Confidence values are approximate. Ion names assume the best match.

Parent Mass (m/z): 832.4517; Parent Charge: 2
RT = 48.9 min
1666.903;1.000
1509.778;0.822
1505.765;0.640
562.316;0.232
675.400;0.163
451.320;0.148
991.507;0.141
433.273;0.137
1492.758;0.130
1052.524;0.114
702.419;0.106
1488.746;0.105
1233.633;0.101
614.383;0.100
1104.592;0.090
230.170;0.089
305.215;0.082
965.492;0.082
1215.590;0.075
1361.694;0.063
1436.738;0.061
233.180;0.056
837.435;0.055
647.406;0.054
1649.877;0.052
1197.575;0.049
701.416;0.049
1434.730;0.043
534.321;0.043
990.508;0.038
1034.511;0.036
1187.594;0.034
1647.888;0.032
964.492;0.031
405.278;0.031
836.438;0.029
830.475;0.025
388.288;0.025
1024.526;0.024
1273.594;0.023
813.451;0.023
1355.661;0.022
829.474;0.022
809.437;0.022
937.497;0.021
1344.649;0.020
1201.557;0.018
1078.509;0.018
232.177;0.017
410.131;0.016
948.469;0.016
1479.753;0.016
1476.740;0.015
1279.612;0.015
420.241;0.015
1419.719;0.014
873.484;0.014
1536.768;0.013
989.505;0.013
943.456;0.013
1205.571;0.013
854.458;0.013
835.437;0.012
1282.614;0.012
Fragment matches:
451.320  y1
614.383  y2
701.416  y3
829.474  y4
989.505  y5
433.273  b1
562.316  b2
675.400  b3
835.437  b4
405.278  a1
534.321  a2
647.406  a3
305.215  intact tag
Interpretation: (+304.21)-QEIC(+57.02)QSYK(+304.21)
Certainty: 0.99
Other candidates: -
PTMs: a TMTpro tag on the N-terminus, carbamidomethylation on C4 and a TMTpro tag on K8
Matched intensity: 19%
Bonds covered: 7 of 7
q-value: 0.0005
Observed mass: 1662.889 Da
Order not fixed by the main ion series: none

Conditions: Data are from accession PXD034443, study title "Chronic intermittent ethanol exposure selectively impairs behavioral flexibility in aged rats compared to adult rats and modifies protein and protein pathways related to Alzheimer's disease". The material is from Rattus norvegicus. Sample conditions: material: hippocampus; time: young adult (8 weeks old at start); tmt mix: ethanol gavage and water gavage rats; fraction: 1. Digest: trypsin. Run on Q Exactive HF.